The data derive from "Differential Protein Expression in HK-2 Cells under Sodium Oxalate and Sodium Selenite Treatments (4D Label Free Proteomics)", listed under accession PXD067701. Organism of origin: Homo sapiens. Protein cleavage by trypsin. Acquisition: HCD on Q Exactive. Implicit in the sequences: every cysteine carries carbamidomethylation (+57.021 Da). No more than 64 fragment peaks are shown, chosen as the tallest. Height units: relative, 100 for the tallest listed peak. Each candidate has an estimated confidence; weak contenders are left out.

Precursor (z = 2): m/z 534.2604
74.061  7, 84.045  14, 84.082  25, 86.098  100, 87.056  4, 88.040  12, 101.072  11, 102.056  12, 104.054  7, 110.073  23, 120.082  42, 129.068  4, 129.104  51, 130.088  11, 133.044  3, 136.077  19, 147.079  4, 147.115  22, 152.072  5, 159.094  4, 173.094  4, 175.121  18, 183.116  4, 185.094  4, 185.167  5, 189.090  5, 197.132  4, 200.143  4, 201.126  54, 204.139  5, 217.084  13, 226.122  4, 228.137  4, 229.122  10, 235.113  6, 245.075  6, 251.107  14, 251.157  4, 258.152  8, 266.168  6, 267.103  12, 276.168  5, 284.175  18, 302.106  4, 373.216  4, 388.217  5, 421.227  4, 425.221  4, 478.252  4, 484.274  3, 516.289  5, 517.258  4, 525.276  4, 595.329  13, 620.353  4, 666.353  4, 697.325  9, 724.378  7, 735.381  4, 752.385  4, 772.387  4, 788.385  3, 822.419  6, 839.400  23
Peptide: DIDEGLYSR
Assignment confidence: 40%
Competing matches: other, 60%
Measured neutral mass: 1066.506 Da
Ion assignments: 175.121 is y1; 425.221 is y3; 595.329 is y5; 724.378 is y6; 839.400 is y7; 229.122 is b2; 88.040 is a1; 201.126 is a2; 84.045 is imm E-H2O; 86.098 is imm L/I; 102.056 is imm E; 136.077 is imm Y